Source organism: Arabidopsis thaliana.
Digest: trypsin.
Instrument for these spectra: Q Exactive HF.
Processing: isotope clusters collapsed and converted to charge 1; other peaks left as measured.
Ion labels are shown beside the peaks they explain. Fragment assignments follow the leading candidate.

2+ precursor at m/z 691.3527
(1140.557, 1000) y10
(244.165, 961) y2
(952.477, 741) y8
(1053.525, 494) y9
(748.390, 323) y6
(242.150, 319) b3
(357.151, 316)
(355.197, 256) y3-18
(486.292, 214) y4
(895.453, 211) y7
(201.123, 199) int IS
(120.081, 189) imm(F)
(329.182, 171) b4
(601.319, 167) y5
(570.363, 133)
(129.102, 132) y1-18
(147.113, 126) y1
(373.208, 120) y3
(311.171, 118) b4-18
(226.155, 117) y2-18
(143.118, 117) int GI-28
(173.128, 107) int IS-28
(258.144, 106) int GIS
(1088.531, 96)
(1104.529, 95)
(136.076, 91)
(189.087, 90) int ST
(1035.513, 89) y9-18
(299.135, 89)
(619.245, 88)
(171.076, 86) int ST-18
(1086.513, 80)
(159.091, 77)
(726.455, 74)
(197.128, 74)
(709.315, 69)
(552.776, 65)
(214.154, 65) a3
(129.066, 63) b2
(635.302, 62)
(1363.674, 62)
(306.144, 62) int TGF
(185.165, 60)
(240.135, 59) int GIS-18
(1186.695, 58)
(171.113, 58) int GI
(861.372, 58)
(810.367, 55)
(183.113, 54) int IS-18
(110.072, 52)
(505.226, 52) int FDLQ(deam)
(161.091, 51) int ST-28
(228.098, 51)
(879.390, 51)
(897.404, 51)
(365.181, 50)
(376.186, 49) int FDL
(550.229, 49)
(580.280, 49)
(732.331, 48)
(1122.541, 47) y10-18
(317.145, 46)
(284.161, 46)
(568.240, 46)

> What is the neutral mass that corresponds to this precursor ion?
1380.691 Da, from (m/z − 1.00728) × 2.

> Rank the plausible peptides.
AGISTGFFDLQ(deam)PK, 0.99

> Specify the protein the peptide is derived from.
Phenylalanine ammonia-lyase 2 (PAL2, P45724), residues 242 to 254 (shared; other genes: 2).

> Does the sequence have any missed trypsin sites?
No site was missed.